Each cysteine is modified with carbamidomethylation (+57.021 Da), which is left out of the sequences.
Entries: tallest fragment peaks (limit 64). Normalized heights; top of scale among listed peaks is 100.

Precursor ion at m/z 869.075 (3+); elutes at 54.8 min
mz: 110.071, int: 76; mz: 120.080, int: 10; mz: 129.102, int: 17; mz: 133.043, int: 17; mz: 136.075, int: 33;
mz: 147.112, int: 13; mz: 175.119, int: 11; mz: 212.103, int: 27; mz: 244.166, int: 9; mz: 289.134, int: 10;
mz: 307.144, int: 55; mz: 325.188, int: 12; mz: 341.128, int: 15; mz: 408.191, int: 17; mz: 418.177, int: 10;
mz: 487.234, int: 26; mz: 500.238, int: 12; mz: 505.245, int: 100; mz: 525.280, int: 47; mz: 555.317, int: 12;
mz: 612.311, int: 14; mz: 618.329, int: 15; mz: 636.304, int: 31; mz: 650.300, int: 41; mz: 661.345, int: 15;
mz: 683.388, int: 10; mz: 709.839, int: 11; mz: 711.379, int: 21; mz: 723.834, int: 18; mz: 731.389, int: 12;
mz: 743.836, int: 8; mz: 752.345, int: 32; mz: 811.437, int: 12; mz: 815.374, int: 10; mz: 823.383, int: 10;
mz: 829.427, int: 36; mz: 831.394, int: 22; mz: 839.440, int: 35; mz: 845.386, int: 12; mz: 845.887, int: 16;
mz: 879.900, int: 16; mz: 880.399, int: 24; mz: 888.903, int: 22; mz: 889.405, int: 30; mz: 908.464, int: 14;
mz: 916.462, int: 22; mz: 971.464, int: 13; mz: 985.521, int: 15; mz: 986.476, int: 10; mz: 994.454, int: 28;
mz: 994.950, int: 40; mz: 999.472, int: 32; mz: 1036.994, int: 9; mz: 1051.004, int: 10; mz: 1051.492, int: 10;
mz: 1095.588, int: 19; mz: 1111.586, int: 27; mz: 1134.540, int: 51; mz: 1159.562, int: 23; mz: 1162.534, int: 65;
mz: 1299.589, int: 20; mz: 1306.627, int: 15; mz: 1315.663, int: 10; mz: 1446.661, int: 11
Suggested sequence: RVGPDSVQCYHFGWSPNLPTCK
Chance of being right: 0.99
Could also be: none
Mods: only the fixed ones; Protein: Complement factor H isoform X1 (CFH, A0A6P9ETT6); Species: Zalophus californianus; Precursor neutral mass: 2604.203 Da; Order not shown by the fragments: R1-D5, P16-N17
Peak annotations:
* 110.07 = H immonium
* 120.08 = b2-NH3^2+
* 129.10 = y1-H2O
* 133.04 = C(cam) immonium
* 136.08 = Y immonium
* 147.11 = y1
* 212.10 = int. PN
* 289.13 = y2-H2O
* 307.14 = y2
* 325.19 = int. PNL
* 408.19 = y3
* 487.23 = y4-H2O
* 500.24 = b9^2+
* 505.25 = y4
* 525.28 = b5
* 612.31 = b6
* 618.33 = y5
* 650.30 = b11^2+
* 683.39 = a7
* 711.38 = b7
* 723.83 = b12^2+
* 743.84 = b13-NH3^2+
* 752.35 = b13^2+
* 829.43 = y7
* 839.44 = b8
* 845.39 = b14^2+
* 845.89 = b14^2+ 13C
* 879.90 = b15-H2O^2+
* 880.40 = b15-H2O^2+ 13C
* 888.90 = b15^2+
* 889.41 = b15^2+ 13C
* 916.46 = y8
* 994.45 = b17^2+
* 994.95 = b17^2+ 13C
* 999.47 = b9
* 1134.54 = a10
* 1159.56 = y10
* 1162.53 = b10
* 1299.59 = b11
* 1306.63 = y11
* 1446.66 = b12

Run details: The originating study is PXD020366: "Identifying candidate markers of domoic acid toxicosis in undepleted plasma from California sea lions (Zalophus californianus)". The sample derives from Zalophus californianus. Sample conditions: material: plasma, undepleted. Digested with trypsin. Instrument | Orbitrap Fusion Lumos.